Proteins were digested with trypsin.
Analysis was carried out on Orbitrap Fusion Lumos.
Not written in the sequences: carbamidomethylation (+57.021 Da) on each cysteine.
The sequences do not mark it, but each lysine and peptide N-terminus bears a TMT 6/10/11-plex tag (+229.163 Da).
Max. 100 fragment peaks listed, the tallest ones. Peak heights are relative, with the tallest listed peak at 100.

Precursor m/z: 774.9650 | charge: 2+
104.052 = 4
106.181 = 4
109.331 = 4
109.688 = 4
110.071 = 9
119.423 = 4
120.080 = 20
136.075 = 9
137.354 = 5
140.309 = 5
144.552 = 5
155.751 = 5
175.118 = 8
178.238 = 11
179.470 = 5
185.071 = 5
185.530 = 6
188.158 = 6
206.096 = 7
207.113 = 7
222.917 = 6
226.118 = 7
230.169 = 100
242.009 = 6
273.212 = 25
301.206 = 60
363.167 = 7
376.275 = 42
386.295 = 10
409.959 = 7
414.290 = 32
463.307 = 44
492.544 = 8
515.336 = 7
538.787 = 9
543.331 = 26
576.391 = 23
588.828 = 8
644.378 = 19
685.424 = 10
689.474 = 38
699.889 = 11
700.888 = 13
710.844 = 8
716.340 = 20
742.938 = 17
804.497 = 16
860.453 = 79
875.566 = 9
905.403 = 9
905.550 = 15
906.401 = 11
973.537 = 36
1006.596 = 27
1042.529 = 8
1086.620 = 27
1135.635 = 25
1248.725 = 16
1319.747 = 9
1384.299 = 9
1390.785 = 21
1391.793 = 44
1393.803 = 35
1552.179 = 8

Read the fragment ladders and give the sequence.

Precursor m/z = 774.9650, charge = 2+, neutral mass = 1547.915 Da.

y series from the C-terminal end, starting value H2O + H+ (19.018):
y1 376.275: +357.257 = K(+229.16)
y2 463.307: +87.032 = S
y3 576.391: +113.084 = L/I
y4 689.474: +113.083 = L/I
y5 804.497: +115.023 = D
y6 905.550: +101.053 = T
y7 1006.596: +101.046 = T
y8 1135.635: +129.039 = E
y9 1248.725: +113.090 = L/I
Beyond the last y ion, up to the whole peptide (MH+): 300.20 = A with the terminal +229.16

b fragments, read from the N-terminus, starting with one proton (1.007):
b1 301.206: +300.199 = A with the terminal +229.16
b2 414.290: +113.084 = L/I
b3 543.331: +129.041 = E
b4 644.378: +101.047 = T
b6 860.453: +216.075 = maybe D + T, or E + S; order not shown
b7 973.537: +113.084 = L/I
b8 1086.620: +113.083 = L/I
End of the b ladder to MH+ - H2O: 444.29 = maybe K(+229.16) + S; order not shown

Calculated mass 1547.918 Da; matched peptide AIETTDIISK. The masses do not tell L from I, so that choice is not read from the ladders.

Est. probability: 0.99
Ions assigned: 230.17 = tag ion, 273.21 = a1, 301.21 = b1, 376.28 = y1, 386.30 = a2, 414.29 = b2, 463.31 = y2, 515.34 = a3, 543.33 = b3, 576.39 = y3, 644.38 = b4, 689.47 = y4, 804.50 = y5, 860.45 = b6, 905.55 = y6, 973.54 = b7, 1006.60 = y7, 1086.62 = b8, 1135.64 = y8, 1248.73 = y9